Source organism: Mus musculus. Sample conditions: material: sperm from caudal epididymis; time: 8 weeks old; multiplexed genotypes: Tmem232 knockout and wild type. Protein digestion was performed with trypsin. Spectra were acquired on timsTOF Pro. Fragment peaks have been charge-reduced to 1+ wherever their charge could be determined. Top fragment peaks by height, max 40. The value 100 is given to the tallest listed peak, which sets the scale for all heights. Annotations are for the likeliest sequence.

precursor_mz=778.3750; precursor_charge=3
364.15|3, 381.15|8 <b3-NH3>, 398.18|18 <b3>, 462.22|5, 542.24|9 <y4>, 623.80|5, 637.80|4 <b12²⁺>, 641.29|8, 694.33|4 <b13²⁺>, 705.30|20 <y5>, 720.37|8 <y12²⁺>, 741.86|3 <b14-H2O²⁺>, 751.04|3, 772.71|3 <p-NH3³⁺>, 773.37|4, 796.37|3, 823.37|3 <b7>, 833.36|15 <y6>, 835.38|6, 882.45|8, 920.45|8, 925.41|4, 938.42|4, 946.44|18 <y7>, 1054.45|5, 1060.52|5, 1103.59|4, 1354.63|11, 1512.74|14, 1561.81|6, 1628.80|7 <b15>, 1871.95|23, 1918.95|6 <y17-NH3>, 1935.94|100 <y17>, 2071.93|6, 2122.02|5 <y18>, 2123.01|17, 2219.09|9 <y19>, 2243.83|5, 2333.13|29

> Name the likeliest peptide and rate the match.
NPWPNVDAHSGVLLQYYGM[Oxidation]R
Assignment confidence: almost certain, 99%
Could also be: n/a